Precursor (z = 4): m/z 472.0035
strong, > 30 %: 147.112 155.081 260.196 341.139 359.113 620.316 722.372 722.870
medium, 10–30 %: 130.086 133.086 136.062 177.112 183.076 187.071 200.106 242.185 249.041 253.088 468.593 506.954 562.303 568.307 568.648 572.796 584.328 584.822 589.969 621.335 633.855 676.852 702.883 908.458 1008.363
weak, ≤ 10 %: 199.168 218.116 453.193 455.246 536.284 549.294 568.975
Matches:
- [-17.0265]-QAGELHVHRVELASDLK, 99%
Mods: cyclisation to pyroglutamate on the N-terminus | Chemical formula: C82H133N25O26 | Precursor error: -0.2 ppm | Explained intensity: 46% | Backbone bonds with an ion: 8 of 16 | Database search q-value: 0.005 | From protein: Alanine--tRNA ligase (alaS, Q9A5C1) | Position in protein: 526-542 | Protein's organism: Caulobacter vibrioides | Measured neutral mass: 1883.985 Da
Fragment annotation:
ion	m/z
y2	260.196
a2	155.081
y1	147.112
b11++	620.316
y10++	584.328
y15+++	568.307
b2	183.076
y1-NH3	130.086
y12+++	468.593
int(GE)	187.071
b12++	676.852
y11++	633.855
y2-H2O	242.185

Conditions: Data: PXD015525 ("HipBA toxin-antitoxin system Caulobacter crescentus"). Biological source: Caulobacter vibrioides NA1000. Recorded for this sample: strain: NA1000; material: cells; genotype: wild type; time: exponential phase; medium: PYE; extract: SCX fraction, IMAC phosphopeptide enrichment. The proteins were cleaved with trypsin. The mass spectrometer used was Q Exactive, with HCD as the fragmentation method.